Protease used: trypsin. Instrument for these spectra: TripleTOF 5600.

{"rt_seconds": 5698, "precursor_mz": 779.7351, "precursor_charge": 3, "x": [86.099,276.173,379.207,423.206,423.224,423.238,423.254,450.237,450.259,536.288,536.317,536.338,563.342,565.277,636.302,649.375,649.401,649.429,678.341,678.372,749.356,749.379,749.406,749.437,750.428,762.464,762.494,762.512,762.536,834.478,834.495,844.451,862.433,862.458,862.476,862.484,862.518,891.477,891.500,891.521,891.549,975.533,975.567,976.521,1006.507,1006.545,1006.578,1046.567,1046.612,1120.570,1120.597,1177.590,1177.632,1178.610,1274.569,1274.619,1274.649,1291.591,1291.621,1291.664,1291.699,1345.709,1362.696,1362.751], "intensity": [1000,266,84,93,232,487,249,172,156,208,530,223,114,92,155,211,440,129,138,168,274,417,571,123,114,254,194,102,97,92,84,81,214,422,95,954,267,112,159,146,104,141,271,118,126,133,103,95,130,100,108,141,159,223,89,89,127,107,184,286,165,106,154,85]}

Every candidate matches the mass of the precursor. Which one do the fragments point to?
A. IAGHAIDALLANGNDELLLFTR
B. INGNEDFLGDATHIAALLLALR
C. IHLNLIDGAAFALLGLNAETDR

Selected: A, IAGHAIDALLANGNDELLLFTR.

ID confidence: near certain, 99%
Fragment matches: imm(L/I) 86.099; b8 749.406; y4 536.317; y3 423.238; y5 649.401; y11 1291.664; b10 975.567; y2 276.173; y6 762.494; b5 450.237; b7 678.372; y10 1177.632; y12 1362.696; y7 891.521; y8 1006.545; b11 1046.612; y11-NH3 1274.649; b6 563.342; y9 1120.597; y12-NH3 1345.709; b9 862.476; a9 834.478; b4 379.207; b9-H2O 844.451